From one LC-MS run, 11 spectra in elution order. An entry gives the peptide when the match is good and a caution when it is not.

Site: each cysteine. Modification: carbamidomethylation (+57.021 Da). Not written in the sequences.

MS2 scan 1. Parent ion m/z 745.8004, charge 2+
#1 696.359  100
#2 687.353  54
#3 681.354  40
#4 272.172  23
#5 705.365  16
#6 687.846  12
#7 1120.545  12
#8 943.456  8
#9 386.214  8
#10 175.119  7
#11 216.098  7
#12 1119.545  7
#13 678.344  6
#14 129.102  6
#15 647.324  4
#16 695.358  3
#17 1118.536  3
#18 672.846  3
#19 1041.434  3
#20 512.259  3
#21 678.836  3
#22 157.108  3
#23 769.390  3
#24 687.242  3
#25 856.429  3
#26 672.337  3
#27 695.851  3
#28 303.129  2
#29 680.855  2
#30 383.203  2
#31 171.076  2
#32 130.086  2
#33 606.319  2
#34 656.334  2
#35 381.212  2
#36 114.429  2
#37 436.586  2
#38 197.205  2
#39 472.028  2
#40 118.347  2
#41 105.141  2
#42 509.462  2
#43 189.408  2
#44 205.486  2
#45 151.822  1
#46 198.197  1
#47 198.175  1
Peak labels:
| m/z | ion |
|---|---|
| 175.119 | y1 |
| 386.214 | y3 |
| 1041.434 | y10 |
| 216.098 | b2 |
| 303.129 | b3 |
| 157.108 | y1-H2O |
| 512.259 | y5-H3PO4 |
| 769.390 | y8-H3PO4 |
| 856.429 | y9-H3PO4 |
| 943.456 | y10-H3PO4 |
Proposed sequence: TNSM(+15.99)SSSGLGS(+79.97)PNR
P(correct): 0.80
Runners-up: TNSM(+15.99)SSS(+79.97)GLGSPNR (prob. 0.05)
The fragments leave the site open.

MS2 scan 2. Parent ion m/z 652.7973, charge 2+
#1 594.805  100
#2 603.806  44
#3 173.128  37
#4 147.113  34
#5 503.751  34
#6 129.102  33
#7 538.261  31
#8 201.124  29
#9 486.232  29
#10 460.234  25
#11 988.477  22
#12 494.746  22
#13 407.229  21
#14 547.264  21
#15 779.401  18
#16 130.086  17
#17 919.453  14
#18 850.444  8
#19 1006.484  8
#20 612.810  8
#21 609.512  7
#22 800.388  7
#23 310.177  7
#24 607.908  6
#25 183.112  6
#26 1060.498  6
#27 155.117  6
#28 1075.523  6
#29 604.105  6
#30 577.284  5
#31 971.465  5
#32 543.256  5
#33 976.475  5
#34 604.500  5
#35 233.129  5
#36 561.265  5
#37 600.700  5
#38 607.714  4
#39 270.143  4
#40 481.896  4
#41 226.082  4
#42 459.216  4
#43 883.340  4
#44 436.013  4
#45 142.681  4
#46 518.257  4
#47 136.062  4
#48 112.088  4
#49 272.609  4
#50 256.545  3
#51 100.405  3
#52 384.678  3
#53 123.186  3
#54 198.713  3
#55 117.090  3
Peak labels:
| m/z | ion |
|---|---|
| 147.113 | y1 |
| 310.177 | y2 |
| 407.229 | y3 |
| 779.401 | y6 |
| 850.444 | y7 |
| 201.124 | b2 |
| 129.102 | y1-H2O |
| 130.086 | y1-NH3 |
| 518.257 | y4-H2O |
| 460.234 | y8-H3PO4^2 |
| 503.751 | y9-H3PO4^2 |
| 547.264 | y10-H3PO4^2 |
| 183.112 | b2-H2O |
| 270.143 | b3-H2O |
| 800.388 | b8-H3PO4 |
| 1060.498 | b10-H3PO4 |
| 173.128 | a2 |
| 603.806 | precursor-H3PO4^2 |
| 112.088 | R-NH3 immonium |
Proposed sequence: LSSS(+79.97)ASREPYK
P(correct): 0.95

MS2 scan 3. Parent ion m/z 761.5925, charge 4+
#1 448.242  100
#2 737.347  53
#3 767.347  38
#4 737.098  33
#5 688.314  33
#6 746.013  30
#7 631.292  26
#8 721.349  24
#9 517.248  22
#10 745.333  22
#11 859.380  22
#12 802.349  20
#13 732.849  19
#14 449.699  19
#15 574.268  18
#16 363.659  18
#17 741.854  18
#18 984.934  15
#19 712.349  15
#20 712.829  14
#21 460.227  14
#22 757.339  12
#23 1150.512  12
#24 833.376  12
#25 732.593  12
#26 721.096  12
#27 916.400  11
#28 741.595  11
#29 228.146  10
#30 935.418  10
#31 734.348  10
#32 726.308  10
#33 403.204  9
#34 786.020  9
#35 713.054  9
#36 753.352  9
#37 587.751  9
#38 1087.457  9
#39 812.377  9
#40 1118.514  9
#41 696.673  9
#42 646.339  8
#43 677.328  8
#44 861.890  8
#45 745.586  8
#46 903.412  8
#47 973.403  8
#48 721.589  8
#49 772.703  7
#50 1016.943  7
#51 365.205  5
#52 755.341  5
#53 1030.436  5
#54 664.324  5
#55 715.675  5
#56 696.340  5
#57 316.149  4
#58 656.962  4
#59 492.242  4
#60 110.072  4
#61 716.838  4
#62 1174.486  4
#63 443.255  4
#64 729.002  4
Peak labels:
| m/z | ion |
|---|---|
| 403.204 | y5 |
| 460.227 | y6 |
| 517.248 | y7 |
| 574.268 | y8 |
| 631.292 | y9 |
| 316.149 | y9^2 |
| 688.314 | y10 |
| 745.333 | y11 |
| 802.349 | y12 |
| 859.380 | y13 |
| 916.400 | y14 |
| 973.403 | y15 |
| 1030.436 | y16 |
| 1087.457 | y17 |
| 1174.486 | y18 |
| 587.751 | y18^2 |
| 755.341 | y21^2 |
| 833.376 | y22^2 |
| 861.890 | y23^2 |
| 1016.943 | y25^2 |
| 1150.512 | y28^2 |
| 767.347 | y28^3 |
| 228.146 | b2 |
| 365.205 | b3 |
| 449.699 | b8^2 |
| 935.418 | b16^2 |
| 729.002 | b21^3 |
| 786.020 | b24^3 |
| 1118.514 | y28-CH4SO^2 |
| 448.242 | b4-H3PO4 |
| 646.339 | b6-H3PO4 |
| 726.308 | b6-H2O |
| 363.659 | b6-H2O^2 |
| 737.098 | precursor-H3PO4^4 |
| 757.339 | precursor-NH3^4 |
| 110.072 | H immonium |
| 737.347 | precursor-H3PO4^4+i |
Proposed sequence: RAHT(+79.97)PTPGIYM(+15.99)GRPTHSGGGGGGGGGGGGGGGGR
P(correct): 0.90
Runners-up: RAHTPT(+79.97)PGIYM(+15.99)GRPTHSGGGGGGGGGGGGGGGGR (prob. 0.05)
The fragments leave the site open.

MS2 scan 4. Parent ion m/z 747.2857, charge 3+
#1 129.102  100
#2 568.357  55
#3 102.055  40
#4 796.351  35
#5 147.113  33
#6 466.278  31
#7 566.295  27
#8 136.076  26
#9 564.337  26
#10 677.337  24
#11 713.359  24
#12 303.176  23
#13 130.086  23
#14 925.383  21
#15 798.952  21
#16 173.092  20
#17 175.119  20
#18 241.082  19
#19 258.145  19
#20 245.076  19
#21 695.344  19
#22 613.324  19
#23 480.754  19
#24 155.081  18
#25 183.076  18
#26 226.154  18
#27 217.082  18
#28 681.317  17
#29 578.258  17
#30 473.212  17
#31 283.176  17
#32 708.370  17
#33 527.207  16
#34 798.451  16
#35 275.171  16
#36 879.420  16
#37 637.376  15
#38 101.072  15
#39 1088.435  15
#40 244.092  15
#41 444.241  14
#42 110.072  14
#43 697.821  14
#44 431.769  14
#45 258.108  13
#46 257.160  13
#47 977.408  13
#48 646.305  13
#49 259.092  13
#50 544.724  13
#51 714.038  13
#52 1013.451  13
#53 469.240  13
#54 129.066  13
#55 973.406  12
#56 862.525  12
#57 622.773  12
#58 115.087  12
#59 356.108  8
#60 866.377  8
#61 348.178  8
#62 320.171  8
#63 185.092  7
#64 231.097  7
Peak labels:
| m/z | ion |
|---|---|
| 147.113 | y1 |
| 275.171 | y2 |
| 566.295 | y4 |
| 681.317 | y5 |
| 796.351 | y6 |
| 925.383 | y7 |
| 444.241 | b4 |
| 646.305 | b6 |
| 129.102 | y1-H2O |
| 130.086 | y1-NH3 |
| 257.160 | y2-H2O |
| 258.145 | y2-NH3 |
| 973.406 | b9-H3PO4 |
| 1088.435 | b10-H3PO4 |
| 544.724 | b10-H3PO4^2 |
| 101.072 | Q immonium |
| 102.055 | E immonium |
| 136.076 | Y immonium |
Proposed sequence: KSLDSDES(+79.97)EDEEDDYQQK
P(correct): 0.90
Runners-up: KSLDS(+79.97)DESEDEEDDYQQK (prob. 0.05)
The fragments leave the site open.

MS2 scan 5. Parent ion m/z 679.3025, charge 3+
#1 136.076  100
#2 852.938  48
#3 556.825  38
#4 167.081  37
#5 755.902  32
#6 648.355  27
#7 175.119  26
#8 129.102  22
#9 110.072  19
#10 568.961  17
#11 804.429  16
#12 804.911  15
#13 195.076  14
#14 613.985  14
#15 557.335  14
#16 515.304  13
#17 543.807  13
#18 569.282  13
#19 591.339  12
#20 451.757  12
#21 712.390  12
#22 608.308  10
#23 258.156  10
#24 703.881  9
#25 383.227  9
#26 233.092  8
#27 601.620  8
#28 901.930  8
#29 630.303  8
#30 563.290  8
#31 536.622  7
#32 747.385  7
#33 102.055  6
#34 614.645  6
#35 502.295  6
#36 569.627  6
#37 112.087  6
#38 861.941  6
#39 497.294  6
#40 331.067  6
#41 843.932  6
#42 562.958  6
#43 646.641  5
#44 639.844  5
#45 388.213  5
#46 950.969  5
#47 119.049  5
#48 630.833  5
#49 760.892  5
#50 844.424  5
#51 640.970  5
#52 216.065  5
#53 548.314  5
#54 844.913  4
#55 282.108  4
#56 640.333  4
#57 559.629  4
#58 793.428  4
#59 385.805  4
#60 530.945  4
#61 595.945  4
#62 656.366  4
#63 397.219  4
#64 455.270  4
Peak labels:
| m/z | ion |
|---|---|
| 175.119 | y1 |
| 515.304 | y4 |
| 258.156 | y4^2 |
| 383.227 | y6^2 |
| 451.757 | y7^2 |
| 556.825 | y9^2 |
| 569.282 | y14^3 |
| 331.067 | b2 |
| 497.294 | y4-H2O |
| 548.314 | y9-NH3^2 |
| 591.339 | y10-H3PO4^2 |
| 648.355 | y11-H3PO4^2 |
| 712.390 | y12-H3PO4^2 |
| 755.902 | y13-H3PO4^2 |
| 804.429 | y14-H3PO4^2 |
| 233.092 | b2-H3PO4 |
| 646.641 | precursor-H3PO4^3 |
| 110.072 | H immonium |
| 112.087 | R-NH3 immonium |
| 136.076 | Y immonium |
Proposed sequence: YS(+79.97)PSQNS(+79.97)PIHHIPSRR
P(correct): 0.95

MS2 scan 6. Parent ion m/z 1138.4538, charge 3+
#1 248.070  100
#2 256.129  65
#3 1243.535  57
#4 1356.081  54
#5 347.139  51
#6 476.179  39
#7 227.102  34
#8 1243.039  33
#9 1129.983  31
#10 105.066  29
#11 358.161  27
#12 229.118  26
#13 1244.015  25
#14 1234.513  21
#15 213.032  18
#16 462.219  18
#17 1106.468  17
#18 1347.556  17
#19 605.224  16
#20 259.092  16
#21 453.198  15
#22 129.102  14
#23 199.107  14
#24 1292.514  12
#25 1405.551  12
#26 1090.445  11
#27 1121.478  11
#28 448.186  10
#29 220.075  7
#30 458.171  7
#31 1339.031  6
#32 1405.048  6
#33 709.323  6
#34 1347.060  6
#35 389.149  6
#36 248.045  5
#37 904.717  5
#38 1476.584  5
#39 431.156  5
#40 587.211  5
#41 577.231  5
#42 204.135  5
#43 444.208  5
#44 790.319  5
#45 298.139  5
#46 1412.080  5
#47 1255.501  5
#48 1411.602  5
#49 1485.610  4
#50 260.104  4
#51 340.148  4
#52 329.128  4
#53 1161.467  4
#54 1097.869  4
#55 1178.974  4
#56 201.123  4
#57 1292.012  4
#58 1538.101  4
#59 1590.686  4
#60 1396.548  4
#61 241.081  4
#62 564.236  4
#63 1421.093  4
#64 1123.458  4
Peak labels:
| m/z | ion |
|---|---|
| 204.135 | y2 |
| 462.219 | y4 |
| 1178.974 | y23^2 |
| 1292.012 | y25^2 |
| 248.070 | b2 |
| 347.139 | b3 |
| 476.179 | b4 |
| 605.224 | b5 |
| 1106.468 | b21^2 |
| 1476.584 | b28^2 |
| 129.102 | y1-H2O |
| 444.208 | y4-H2O |
| 790.319 | y8-H3PO4 |
| 1161.467 | y12-H3PO4 |
| 709.323 | y14-H3PO4^2 |
| 1129.983 | y23-H3PO4^2 |
| 1243.039 | y25-H3PO4^2 |
| 1356.081 | y27-H3PO4^2 |
| 1396.548 | y27-NH3^2 |
| 329.128 | b3-H2O |
| 458.171 | b4-H2O |
| 587.211 | b5-H2O |
| 220.075 | a2 |
| 448.186 | a4 |
| 577.231 | a5 |
| 199.107 | internal EP-CO |
| 201.123 | internal VE-CO |
| 227.102 | internal EP |
| 229.118 | internal VE |
| 241.081 | internal EE-H2O |
| 259.092 | internal EE |
| 260.104 | internal CV |
| 298.139 | internal PEA |
| 340.148 | internal VEE-H2O |
| 358.161 | internal VEE |
| 389.149 | internal CVE |
| 453.198 | internal EPEP |
| 1243.535 | y25-H3PO4^2+i |
Proposed sequence: SCVEEPEPEPEAAEGDGDKKGNAEGS(+79.97)SDEEGK
P(correct): 0.60
Runners-up: SCVEEPEPEPEAAEGDGDKKGNAEGSS(+79.97)DEEGK (prob. 0.30)
The fragments leave the site open.

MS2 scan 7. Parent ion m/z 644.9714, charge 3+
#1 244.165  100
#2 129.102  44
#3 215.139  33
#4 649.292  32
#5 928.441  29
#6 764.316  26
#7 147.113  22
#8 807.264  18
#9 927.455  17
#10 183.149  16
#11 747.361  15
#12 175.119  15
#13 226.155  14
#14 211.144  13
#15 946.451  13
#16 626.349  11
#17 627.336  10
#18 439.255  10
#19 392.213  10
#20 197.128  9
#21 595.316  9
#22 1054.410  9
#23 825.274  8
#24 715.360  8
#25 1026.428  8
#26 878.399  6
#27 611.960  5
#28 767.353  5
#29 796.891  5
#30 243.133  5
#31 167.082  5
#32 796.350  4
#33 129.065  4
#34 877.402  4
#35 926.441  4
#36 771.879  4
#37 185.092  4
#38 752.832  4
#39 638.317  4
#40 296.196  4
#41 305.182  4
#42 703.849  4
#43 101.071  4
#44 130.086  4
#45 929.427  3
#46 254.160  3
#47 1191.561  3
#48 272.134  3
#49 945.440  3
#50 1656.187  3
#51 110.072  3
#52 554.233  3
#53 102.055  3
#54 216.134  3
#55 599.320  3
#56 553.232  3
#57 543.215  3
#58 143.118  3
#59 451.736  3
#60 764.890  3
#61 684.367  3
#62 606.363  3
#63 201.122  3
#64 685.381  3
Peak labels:
| m/z | ion |
|---|---|
| 147.113 | y1 |
| 305.182 | y3 |
| 392.213 | y4 |
| 638.317 | y6 |
| 767.353 | y7 |
| 752.832 | y14^2 |
| 796.350 | y15^2 |
| 243.133 | b2 |
| 129.102 | y1-H2O |
| 130.086 | y1-NH3 |
| 201.122 | y2-NH3 |
| 877.402 | y8-H2O |
| 878.399 | y8-NH3 |
| 1191.561 | y12-H3PO4 |
| 703.849 | y14-H3PO4^2 |
| 747.361 | y15-H3PO4^2 |
| 796.891 | y16-H3PO4^2 |
| 626.349 | b6-H2O |
| 627.336 | b6-NH3 |
| 102.055 | a1 |
| 215.139 | a2 |
| 101.071 | Q immonium |
Proposed sequence: ELVSSKVS(+79.97)GAQEM(+15.99)VSSAK
P(correct): 0.60
Runners-up: ELVSS(+79.97)KVSGAQEM(+15.99)VSSAK (prob. 0.40)
The fragments leave the site open.

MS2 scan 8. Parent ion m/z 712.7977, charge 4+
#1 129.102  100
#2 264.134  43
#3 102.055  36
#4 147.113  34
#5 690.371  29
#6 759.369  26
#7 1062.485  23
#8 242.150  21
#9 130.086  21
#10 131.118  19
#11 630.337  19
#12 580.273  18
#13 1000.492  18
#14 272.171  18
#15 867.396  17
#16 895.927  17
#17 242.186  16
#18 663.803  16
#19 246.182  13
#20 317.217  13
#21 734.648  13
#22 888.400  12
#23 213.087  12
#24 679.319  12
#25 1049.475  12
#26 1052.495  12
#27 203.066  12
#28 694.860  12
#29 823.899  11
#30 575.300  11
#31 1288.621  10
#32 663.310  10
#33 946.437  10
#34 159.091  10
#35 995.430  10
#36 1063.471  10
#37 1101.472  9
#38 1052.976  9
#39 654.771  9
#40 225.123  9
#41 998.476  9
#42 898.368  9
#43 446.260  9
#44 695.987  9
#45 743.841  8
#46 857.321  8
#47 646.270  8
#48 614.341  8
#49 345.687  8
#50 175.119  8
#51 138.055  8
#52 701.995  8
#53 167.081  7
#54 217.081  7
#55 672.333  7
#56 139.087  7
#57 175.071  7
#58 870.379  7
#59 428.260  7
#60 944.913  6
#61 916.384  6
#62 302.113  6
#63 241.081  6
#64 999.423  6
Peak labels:
| m/z | ion |
|---|---|
| 147.113 | y1 |
| 246.182 | y2 |
| 317.217 | y3 |
| 446.260 | y4 |
| 575.300 | y5 |
| 857.321 | y7 |
| 242.186 | b2 |
| 428.260 | b3 |
| 672.333 | b5 |
| 867.396 | b15^2 |
| 129.102 | y1-H2O |
| 130.086 | y1-NH3 |
| 888.400 | y8-H3PO4 |
| 743.841 | b13-NH3^2 |
| 102.055 | E immonium |
| 159.091 | W immonium |
Proposed sequence: IKWDEQTSNTKGDDDEES(+79.97)DEEAVK
P(correct): 0.80

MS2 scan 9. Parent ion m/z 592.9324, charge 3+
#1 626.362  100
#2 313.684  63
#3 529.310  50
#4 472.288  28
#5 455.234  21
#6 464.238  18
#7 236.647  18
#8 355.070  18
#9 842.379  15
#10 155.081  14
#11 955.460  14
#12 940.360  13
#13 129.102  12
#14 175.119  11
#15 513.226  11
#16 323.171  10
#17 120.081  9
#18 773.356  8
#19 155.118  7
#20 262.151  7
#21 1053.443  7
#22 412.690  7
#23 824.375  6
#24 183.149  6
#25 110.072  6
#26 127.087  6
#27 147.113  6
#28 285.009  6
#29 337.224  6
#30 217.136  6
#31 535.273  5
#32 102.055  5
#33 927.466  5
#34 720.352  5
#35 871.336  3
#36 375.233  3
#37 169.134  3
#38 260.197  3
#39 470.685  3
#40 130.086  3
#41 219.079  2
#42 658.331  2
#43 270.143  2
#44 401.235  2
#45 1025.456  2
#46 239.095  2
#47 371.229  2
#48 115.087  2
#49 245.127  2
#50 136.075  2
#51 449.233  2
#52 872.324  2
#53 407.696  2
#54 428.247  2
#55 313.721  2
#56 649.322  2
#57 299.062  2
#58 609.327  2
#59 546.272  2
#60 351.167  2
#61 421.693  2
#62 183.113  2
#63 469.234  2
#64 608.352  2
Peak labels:
| m/z | ion |
|---|---|
| 175.119 | y1 |
| 262.151 | y2 |
| 375.233 | y3 |
| 472.288 | y4 |
| 236.647 | y4^2 |
| 529.310 | y5 |
| 626.362 | y6 |
| 313.684 | y6^2 |
| 401.235 | b3 |
| 871.336 | b7 |
| 608.352 | y6-H2O |
| 658.331 | b6-H3PO4 |
| 773.356 | b7-H3PO4 |
| 940.360 | b8-H3PO4 |
| 470.685 | b8-H3PO4^2 |
| 1053.443 | b9-H3PO4 |
| 217.136 | a2 |
| 127.087 | internal PG-CO |
| 155.081 | internal PG |
Proposed sequence: LMRSS(+79.97)TDS(+79.97)LPGPISR
P(correct): 0.40
Runners-up: LMRS(+79.97)STDS(+79.97)LPGPISR (prob. 0.40); LMRSST(+79.97)DS(+79.97)LPGPISR (prob. 0.20)
The fragments leave the site open.

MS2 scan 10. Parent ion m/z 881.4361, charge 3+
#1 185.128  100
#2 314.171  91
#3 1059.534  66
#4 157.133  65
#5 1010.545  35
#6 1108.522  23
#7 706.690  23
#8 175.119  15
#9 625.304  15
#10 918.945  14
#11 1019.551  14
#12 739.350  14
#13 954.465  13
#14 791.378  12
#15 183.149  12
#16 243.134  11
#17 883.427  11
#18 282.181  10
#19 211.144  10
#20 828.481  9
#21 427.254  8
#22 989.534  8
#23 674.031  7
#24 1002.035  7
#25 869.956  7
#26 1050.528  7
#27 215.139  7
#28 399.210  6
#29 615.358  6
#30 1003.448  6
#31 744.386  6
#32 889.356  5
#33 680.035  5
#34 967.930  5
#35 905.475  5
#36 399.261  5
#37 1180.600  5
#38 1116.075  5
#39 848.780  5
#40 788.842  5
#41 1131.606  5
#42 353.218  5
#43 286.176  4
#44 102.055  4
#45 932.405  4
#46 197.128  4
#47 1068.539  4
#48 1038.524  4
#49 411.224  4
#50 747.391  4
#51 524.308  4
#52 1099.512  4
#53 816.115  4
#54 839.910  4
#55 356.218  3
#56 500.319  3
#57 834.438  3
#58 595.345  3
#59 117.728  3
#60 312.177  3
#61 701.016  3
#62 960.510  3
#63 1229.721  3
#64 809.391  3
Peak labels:
| m/z | ion |
|---|---|
| 175.119 | y1 |
| 312.177 | y2 |
| 399.210 | y3 |
| 625.304 | y5 |
| 889.356 | y7 |
| 788.842 | y12^2 |
| 967.930 | y16^2 |
| 1003.448 | y17^2 |
| 1108.522 | y19^2 |
| 185.128 | b2 |
| 314.171 | b3 |
| 427.254 | b4 |
| 524.308 | b5 |
| 791.378 | y7-H3PO4 |
| 839.910 | y14-H3PO4^2 |
| 883.427 | y15-H3PO4^2 |
| 918.945 | y16-H3PO4^2 |
| 954.465 | y17-H3PO4^2 |
| 1059.534 | y19-H3PO4^2 |
| 1099.512 | y19-H2O^2 |
| 1116.075 | y20-H3PO4^2 |
| 1180.600 | y21-H3PO4^2 |
| 828.481 | b16-H3PO4^2 |
| 960.510 | b18-H3PO4^2 |
| 157.133 | a2 |
| 286.176 | a3 |
| 399.261 | a4 |
| 848.780 | precursor-H3PO4^3 |
| 183.149 | internal LP-CO |
| 211.144 | internal LP |
| 215.139 | internal LE-CO |
| 243.134 | internal LE |
| 282.181 | internal PLA |
| 353.218 | internal PLAA |
| 356.218 | internal LEL |
| 102.055 | E immonium |
Proposed sequence: ALELPLAASSIPRPRT(+79.97)PS(+79.97)PESHR
P(correct): 0.98

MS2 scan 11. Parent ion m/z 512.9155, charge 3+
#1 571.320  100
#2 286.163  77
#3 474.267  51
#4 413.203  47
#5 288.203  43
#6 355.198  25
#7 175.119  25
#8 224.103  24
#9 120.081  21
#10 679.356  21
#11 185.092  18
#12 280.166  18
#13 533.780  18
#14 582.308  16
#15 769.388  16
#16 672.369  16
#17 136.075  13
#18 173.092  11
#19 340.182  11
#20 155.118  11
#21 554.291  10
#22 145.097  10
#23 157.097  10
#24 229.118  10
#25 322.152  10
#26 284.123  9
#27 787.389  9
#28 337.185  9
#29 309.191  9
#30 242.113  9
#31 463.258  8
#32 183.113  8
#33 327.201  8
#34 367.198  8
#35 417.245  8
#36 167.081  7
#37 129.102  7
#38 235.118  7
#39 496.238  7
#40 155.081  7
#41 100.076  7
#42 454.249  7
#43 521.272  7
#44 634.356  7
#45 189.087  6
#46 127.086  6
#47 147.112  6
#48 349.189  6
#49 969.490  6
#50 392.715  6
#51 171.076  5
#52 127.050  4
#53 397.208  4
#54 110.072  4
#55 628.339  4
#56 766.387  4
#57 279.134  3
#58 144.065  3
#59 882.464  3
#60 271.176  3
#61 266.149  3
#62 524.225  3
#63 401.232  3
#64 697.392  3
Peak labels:
| m/z | ion |
|---|---|
| 175.119 | y1 |
| 288.203 | y2 |
| 417.245 | y3 |
| 474.267 | y4 |
| 571.320 | y5 |
| 286.163 | y5^2 |
| 672.369 | y6 |
| 787.389 | y7 |
| 173.092 | b2 |
| 271.176 | y2-NH3 |
| 554.291 | y5-NH3 |
| 769.388 | y7-H2O |
| 882.464 | y8-H2O |
| 533.780 | y10-H3PO4^2 |
| 155.081 | b2-H2O |
| 242.113 | b3-H2O |
| 355.198 | b4-H2O |
| 145.097 | a2 |
| 171.076 | internal TS-H2O |
| 189.087 | internal TS |
| 229.118 | internal LD |
| 284.123 | internal PGE |
| 397.208 | internal PGEL |
Proposed sequence: ATSLPS(+79.97)LDTPGELR
P(correct): 0.95

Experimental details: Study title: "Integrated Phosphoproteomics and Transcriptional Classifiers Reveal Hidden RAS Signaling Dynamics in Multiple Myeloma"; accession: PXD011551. Biological source: Homo sapiens. The sample: health: multiple myeloma; strain: AMO-1; extract: phosphopeptide enrichment (Fe3+-IMAC). Proteins were proteolysed with trypsin. Recorded with HCD fragmentation (instrument: Q Exactive Plus).